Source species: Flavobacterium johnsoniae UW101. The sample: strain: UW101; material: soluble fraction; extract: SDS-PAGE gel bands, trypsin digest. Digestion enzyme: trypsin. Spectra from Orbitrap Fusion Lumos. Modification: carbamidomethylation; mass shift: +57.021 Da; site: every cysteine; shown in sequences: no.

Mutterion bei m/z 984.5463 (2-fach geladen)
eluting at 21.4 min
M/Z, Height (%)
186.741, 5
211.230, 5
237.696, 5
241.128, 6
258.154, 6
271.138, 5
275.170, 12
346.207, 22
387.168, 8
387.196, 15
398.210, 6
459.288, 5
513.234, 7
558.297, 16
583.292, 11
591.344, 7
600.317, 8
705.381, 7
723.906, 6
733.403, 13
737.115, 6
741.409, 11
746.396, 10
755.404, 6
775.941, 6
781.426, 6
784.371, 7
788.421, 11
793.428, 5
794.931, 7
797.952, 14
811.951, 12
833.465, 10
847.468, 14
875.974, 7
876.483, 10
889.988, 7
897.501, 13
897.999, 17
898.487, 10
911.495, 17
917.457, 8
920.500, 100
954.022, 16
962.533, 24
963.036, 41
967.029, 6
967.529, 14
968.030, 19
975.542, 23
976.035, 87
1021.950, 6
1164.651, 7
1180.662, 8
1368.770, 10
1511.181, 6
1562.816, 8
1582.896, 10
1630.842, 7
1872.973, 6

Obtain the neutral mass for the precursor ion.
It is 1967.078 Da, since (m/z − 1.00728) × 2 gives that value.

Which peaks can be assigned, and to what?
b2-NH3 (241.128); b2 (258.154); y3 (275.170); y4 (346.207); b3 (387.196); y5 (459.288); b5-NH3 (583.292); b5 (600.317); b13-H2O++ (746.396); b13++ (755.404); y8 (788.421); b7-NH3 (793.428); b14++ (811.951); b15++ (847.468); b16++ (875.974); b16++ isotope (876.483); b17++ (911.495); y9 (917.457); parent-H2O++ (975.542); parent-NH3++ (976.035); b10 (1180.662); y13 (1368.770)

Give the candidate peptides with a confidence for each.
TREGRPIKIENNTIAGAK
How sure: firm

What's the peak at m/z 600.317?
The signal at m/z 600.317 corresponds to b5, namely the first 5 residues (TREGR), charge 1+.

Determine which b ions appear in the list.
b2, b3, b5, b10, b13, b14, b15, b16 and b17.